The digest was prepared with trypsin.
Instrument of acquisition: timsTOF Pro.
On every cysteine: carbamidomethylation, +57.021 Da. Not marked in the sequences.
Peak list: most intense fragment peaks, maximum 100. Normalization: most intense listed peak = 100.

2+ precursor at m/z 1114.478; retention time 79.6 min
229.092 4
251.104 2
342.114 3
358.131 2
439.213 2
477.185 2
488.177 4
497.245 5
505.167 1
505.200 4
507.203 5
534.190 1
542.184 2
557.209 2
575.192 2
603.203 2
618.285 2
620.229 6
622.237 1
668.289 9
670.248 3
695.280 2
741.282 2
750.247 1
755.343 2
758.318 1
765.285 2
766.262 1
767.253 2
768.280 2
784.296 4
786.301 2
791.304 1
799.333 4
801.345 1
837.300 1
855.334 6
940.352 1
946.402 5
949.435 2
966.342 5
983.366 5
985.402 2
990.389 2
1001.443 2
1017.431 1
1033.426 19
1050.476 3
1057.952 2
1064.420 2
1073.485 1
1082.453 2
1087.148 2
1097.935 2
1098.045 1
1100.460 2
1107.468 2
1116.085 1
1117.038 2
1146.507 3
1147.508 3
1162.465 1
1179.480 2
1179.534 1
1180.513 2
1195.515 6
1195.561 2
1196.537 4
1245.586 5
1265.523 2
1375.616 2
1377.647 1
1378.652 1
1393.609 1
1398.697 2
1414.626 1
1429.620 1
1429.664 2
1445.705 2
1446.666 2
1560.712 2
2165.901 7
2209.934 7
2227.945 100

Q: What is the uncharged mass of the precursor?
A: It is 2226.941 Da, since (m/z − 1.00728) × 2 gives that value.

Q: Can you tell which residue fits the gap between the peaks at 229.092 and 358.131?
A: The separation is 129.039, consistent with glutamate (E) at residue mass 129.043.

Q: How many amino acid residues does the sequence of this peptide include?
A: The peptide has 19 residues.

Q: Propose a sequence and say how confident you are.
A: NNEFDYAEVLSFMGDGYEK
Estimated confidence: 0.99
Alternative assignments: none

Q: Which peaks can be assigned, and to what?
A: 439.213 y3 | 668.289 y6 | 799.333 y7 | 946.402 y8 | 1033.426 y9 | 1146.507 y10 | 1245.586 y11 | 229.092 b2 | 358.131 b3 | 505.200 b4 | 620.229 b5 | 983.366 b8 | 1082.453 b9 | 1195.515 b10 | 1429.620 b12 | 488.177 b4-NH3 | 603.203 b5-NH3 | 765.285 b6-H2O | 766.262 b6-NH3 | 837.300 b7-NH3 | 966.342 b8-NH3 | 1064.420 b9-H2O | 1265.523 b11-NH3 | 2227.945 p | 1147.508 y10 isotope

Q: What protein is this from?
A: Phospho-N-acetylmuramoyl-pentapeptide-transferase (mraY, A5FIY0), residues 196 to 214.

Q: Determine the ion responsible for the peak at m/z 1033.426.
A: For m/z 1033.426, the assignment is y9: the last 9 residues (SFMGDGYEK), charge 1+.

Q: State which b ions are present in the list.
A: b2, b3, b4, b5, b8, b9, b10 and b12.

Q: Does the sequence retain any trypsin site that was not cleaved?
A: No.